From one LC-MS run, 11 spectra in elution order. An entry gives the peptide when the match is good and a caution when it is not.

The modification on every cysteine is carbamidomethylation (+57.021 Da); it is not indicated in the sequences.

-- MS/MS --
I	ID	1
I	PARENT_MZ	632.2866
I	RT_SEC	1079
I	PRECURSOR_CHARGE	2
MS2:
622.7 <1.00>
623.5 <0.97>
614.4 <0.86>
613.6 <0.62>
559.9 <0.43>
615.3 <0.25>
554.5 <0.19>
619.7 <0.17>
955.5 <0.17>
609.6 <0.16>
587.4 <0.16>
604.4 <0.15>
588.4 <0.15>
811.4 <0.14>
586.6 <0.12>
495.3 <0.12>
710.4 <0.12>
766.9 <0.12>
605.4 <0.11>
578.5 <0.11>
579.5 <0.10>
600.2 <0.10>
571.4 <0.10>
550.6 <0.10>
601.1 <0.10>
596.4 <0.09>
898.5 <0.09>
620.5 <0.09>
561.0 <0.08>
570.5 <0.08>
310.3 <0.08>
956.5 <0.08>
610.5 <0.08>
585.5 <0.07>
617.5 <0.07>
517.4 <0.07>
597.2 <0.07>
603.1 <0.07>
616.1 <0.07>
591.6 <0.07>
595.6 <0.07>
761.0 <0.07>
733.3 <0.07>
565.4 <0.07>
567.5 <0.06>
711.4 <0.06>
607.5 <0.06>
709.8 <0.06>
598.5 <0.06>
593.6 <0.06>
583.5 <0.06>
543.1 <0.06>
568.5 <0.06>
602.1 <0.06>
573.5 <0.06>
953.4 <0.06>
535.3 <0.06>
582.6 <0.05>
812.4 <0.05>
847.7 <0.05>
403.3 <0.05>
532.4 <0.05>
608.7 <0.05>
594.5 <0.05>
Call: not identified
Precursor neutral mass: 1262.559 Da

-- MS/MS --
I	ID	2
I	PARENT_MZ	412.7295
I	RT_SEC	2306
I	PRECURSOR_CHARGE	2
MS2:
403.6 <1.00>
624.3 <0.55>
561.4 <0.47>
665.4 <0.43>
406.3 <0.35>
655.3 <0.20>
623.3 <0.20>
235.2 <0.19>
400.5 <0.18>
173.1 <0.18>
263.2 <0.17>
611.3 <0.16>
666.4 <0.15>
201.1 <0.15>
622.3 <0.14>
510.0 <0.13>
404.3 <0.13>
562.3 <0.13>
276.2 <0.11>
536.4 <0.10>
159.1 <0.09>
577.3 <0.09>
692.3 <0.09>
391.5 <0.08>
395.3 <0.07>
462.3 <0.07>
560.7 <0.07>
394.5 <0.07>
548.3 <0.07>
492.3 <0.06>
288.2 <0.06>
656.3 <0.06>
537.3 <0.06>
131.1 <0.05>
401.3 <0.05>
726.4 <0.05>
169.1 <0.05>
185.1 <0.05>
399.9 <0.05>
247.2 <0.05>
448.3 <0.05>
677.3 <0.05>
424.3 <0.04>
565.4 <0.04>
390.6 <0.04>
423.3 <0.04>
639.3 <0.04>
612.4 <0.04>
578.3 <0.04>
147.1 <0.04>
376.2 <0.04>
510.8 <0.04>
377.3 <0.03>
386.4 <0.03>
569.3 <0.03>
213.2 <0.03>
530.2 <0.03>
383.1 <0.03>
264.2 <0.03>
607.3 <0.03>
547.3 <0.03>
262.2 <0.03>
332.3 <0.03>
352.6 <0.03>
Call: no reliable match
Precursor neutral mass: 823.444 Da

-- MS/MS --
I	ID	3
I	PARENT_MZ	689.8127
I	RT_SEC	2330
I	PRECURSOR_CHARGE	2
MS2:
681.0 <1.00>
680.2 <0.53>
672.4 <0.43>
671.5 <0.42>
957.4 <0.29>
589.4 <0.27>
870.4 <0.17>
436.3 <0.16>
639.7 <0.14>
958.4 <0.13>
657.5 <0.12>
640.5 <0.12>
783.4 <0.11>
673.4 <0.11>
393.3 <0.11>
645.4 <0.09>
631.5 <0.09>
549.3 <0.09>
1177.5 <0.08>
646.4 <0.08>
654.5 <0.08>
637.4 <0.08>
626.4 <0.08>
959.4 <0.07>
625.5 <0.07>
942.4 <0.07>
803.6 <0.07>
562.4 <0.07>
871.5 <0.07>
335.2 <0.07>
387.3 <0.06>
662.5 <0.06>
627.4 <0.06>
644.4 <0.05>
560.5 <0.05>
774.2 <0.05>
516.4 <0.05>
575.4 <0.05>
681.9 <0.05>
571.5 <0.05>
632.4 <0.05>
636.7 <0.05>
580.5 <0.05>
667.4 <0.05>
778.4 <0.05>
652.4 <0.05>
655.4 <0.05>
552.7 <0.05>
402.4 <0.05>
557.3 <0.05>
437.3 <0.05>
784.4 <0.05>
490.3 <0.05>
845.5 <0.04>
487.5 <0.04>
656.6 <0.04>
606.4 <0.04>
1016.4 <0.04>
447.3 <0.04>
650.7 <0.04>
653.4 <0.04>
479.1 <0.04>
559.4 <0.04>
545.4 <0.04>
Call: not identified
Precursor neutral mass: 1377.611 Da

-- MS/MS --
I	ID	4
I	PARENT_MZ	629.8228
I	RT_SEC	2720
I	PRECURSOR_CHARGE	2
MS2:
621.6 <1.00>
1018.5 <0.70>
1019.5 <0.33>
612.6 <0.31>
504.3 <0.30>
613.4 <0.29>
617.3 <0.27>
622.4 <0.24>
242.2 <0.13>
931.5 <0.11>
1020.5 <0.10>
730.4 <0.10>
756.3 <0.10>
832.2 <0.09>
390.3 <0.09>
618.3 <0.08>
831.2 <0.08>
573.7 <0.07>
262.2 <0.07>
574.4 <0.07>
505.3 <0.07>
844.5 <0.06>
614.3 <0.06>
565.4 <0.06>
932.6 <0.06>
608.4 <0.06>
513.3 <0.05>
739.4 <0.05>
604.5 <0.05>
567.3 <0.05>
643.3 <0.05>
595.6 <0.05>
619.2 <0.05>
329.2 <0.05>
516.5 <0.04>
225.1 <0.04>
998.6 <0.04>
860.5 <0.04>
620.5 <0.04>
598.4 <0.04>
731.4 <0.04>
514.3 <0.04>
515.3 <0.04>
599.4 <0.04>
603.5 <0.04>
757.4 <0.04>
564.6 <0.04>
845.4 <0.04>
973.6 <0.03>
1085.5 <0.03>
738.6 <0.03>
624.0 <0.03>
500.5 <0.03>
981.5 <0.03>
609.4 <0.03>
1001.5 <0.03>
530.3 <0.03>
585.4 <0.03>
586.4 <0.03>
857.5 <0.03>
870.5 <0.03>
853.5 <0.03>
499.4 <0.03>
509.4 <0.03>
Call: not identified
Precursor neutral mass: 1257.631 Da

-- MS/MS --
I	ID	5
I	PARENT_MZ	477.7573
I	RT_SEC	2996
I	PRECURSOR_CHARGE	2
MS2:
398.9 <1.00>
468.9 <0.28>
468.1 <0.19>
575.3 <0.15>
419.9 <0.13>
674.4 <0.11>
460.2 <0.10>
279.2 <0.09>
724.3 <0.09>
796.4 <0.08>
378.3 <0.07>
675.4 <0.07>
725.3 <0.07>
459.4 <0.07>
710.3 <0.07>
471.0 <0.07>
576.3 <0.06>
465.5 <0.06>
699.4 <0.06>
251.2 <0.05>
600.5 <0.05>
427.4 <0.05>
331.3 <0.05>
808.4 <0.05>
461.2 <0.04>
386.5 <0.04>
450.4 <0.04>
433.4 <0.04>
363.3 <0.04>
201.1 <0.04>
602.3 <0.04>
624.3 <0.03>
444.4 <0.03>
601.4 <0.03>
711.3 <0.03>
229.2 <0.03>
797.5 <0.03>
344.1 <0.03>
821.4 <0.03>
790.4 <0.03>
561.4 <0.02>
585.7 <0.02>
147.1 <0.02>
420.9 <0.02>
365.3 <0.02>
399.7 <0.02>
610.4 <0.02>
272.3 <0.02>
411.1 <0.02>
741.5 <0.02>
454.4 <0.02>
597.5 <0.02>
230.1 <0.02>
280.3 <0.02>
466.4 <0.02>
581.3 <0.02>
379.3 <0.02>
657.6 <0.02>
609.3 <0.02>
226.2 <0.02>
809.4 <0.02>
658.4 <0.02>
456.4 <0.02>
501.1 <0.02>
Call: no peptide assigned
Precursor neutral mass: 953.500 Da

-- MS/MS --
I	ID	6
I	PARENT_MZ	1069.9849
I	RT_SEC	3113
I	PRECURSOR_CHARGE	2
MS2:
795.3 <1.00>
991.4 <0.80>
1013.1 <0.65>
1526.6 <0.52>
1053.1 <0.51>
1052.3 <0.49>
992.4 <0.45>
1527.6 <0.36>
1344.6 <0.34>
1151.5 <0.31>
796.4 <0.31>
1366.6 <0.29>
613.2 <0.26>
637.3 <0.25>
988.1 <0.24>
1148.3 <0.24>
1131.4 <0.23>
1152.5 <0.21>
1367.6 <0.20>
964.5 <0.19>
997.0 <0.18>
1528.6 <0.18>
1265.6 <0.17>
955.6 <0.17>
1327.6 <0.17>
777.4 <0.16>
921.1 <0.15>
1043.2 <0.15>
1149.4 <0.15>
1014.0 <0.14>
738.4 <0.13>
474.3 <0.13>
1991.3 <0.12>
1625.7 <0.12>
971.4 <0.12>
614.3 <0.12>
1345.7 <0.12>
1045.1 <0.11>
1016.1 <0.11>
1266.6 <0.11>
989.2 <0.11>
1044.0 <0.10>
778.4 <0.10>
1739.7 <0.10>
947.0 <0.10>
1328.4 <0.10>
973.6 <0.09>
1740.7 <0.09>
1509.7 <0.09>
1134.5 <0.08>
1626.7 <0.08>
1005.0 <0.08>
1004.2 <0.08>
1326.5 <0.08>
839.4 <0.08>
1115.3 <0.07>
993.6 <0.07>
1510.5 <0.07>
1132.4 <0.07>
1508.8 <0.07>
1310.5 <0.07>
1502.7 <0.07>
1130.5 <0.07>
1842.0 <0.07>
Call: unassigned
Precursor neutral mass: 2137.955 Da

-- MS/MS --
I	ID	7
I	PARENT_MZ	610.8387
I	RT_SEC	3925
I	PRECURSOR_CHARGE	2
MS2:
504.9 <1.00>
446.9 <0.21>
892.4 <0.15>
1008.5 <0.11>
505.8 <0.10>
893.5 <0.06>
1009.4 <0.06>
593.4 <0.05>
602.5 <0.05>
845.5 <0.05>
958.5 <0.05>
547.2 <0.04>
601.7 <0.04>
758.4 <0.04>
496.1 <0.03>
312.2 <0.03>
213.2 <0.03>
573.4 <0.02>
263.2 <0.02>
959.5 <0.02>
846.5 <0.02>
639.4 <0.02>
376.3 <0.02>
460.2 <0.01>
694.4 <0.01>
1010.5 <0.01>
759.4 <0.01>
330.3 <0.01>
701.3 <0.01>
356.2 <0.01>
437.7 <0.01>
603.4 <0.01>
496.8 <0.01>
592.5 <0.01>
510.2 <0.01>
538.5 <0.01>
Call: none found
Precursor neutral mass: 1219.663 Da

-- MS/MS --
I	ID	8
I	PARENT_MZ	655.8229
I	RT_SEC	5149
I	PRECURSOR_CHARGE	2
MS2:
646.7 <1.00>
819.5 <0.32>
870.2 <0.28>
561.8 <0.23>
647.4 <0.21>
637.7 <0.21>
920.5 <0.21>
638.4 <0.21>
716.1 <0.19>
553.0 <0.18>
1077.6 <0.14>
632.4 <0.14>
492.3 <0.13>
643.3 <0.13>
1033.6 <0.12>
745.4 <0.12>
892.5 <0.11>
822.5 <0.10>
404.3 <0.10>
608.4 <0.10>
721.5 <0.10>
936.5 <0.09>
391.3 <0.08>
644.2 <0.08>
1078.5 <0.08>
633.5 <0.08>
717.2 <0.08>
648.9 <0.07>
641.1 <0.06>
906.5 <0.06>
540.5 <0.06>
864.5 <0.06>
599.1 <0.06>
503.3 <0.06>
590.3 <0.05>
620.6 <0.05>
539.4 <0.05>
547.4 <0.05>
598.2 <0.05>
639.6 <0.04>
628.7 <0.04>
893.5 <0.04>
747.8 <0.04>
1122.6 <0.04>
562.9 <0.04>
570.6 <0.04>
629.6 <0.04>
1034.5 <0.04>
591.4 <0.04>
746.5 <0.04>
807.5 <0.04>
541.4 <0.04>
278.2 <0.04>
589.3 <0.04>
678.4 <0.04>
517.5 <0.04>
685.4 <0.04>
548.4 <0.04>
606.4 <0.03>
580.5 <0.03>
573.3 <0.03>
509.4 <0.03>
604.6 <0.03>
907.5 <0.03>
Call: STWNTINEFAK
Probability correct: 0.80
Could also be: nothing close
Precursor neutral mass: 1309.631 Da
Fragment matches: 553.0 y9-H2O(2+), 561.8 y9(2+), 573.3 b5-NH3, 608.4 y5, 646.7 precursor-H2O(2+), 685.4 b6-H2O, 721.5 y6, 822.5 y7, 936.5 y8, 1122.6 y9

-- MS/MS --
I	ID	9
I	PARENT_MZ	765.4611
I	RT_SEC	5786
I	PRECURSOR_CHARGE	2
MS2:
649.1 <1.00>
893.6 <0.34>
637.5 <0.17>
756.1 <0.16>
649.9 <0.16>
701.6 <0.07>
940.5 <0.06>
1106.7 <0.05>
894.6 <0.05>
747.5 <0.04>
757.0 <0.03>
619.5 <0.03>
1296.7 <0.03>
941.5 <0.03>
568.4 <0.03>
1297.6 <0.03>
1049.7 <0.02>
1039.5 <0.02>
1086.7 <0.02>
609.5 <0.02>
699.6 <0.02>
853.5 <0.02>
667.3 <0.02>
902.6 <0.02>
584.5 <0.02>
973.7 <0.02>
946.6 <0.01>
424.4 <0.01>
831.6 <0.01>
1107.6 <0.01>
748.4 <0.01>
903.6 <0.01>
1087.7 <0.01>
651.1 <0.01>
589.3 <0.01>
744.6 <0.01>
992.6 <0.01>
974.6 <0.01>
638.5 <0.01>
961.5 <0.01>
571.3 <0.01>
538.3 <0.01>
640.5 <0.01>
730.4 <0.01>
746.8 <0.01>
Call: no confident match
Precursor neutral mass: 1528.908 Da

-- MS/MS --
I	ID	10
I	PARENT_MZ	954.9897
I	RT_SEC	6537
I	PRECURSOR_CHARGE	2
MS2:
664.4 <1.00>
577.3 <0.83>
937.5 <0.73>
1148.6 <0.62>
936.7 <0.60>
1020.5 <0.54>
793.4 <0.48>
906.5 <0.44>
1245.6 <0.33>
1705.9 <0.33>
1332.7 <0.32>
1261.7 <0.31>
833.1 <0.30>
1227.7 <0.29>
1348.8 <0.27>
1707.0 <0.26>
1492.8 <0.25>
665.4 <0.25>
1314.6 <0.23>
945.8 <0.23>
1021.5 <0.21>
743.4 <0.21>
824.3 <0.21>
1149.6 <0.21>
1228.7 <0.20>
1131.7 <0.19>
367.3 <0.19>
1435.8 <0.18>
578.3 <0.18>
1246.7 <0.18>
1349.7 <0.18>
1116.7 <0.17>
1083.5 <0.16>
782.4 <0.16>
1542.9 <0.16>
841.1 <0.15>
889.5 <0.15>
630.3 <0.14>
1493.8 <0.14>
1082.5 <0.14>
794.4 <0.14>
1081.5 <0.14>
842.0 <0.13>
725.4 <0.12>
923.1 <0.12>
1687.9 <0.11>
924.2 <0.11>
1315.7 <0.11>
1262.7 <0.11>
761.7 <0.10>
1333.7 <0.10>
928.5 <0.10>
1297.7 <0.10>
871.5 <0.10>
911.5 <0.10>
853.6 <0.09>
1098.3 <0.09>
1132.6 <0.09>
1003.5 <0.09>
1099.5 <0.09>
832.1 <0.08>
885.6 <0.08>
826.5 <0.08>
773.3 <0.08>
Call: none found
Precursor neutral mass: 1907.965 Da

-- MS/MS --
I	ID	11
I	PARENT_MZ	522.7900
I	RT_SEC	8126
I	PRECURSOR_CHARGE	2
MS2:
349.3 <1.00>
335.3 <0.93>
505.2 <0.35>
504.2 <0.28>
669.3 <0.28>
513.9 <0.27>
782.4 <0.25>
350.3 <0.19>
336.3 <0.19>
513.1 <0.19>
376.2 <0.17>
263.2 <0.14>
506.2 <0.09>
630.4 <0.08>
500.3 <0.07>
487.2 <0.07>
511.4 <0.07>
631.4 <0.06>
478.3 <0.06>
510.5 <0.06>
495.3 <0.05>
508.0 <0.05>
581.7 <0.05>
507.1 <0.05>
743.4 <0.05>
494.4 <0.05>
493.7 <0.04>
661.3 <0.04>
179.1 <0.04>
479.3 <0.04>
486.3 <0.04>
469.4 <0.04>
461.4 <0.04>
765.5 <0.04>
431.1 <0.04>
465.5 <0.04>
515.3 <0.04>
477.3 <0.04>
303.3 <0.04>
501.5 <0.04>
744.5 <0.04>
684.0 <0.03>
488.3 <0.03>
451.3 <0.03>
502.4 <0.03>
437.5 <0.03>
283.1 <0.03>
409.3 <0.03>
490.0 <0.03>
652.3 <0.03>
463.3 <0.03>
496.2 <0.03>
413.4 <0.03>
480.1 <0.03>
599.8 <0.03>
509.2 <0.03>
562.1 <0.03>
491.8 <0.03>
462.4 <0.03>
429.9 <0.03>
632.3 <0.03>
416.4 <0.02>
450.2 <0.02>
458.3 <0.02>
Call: no peptide assigned
Precursor neutral mass: 1043.565 Da

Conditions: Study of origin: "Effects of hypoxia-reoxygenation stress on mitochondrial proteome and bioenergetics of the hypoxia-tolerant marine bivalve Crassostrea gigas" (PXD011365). organism=Magallana gigas. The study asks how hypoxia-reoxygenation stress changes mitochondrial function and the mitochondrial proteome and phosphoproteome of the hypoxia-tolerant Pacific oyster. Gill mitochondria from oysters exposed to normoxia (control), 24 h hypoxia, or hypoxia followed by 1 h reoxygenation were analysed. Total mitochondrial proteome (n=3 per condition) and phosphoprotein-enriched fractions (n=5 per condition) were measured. Recorded for this sample: material: gill mitochondria; extract: phosphoprotein-enriched mitochondrial proteins. Proteolytic enzyme: trypsin. Peptides were fragmented with CID. Fragment tolerance: 0.5 m/z.